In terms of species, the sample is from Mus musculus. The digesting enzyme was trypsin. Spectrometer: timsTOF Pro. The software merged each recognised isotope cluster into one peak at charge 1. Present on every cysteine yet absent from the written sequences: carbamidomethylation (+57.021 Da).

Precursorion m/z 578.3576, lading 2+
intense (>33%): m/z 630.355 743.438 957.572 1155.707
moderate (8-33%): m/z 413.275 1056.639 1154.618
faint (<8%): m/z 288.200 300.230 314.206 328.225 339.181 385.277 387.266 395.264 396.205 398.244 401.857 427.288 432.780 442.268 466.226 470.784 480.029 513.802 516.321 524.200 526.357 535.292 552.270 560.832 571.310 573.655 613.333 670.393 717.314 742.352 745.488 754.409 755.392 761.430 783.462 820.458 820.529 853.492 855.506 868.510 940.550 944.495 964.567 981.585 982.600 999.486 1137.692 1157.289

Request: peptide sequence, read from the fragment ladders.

Precursor at m/z 578.3576 and 2+, hence neutral mass 1154.701 Da.

y series, C-terminal end first, starting from the mass of water plus a proton (19.018):
y2 288.200: +269.182 = a gap, perhaps L/I + R
y3 387.266: +99.066 = V
y4 516.321: +129.055 = E
y5 630.355: +114.034 = N
y6 743.438: +113.083 = L/I
y 957.572: +214.134 = a gap, perhaps L/I + T
y 1056.639: +99.067 = V
Spacing between the final y ion and MH+: 99.07 = V

The b series goes from the N-terminus, and its starting value is a proton (1.007):
b 413.275: +412.268 = an unassigned stretch
b 526.357: +113.082 = L/I
b 868.510: +342.153 = an unassigned stretch
b 981.585: +113.075 = L/I
Remaining mass between the last b ion and MH+ - H2O: 156.11 = R

Combined: VV<gap 214.134>LNEVLR. These steps give only the mass of each gap. Mass does not tell L from I, so L stands for either.

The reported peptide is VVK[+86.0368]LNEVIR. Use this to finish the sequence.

214.134: K[+86.0368], 214.132 by calculation
Whole peptide: calculated 1154.702 Da, measured 1154.701.

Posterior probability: 0.90
Marked peaks: {"parent": 1155.707, "y7": 957.572, "y6": 743.438, "y5": 630.355, "y8": 1056.639, "b3": 413.275, "y3": 387.266, "y4": 516.321, "y2": 288.200, "b7": 868.510, "y7-NH3": 940.550, "b4": 526.357, "int(K[+86.0368]LNE)": 571.310, "b8": 981.585, "b3-H2O": 395.264, "a3": 385.277, "int(K[+86.0368]L)": 328.225, "int(VK[+86.0368])": 314.206, "b8-NH3": 964.567, "int(K[+86.0368]LN)": 442.268, "int(VK[+86.0368]L)": 427.288, "int(K[+86.0368]L-CO)": 300.230, "y5-NH3": 613.333}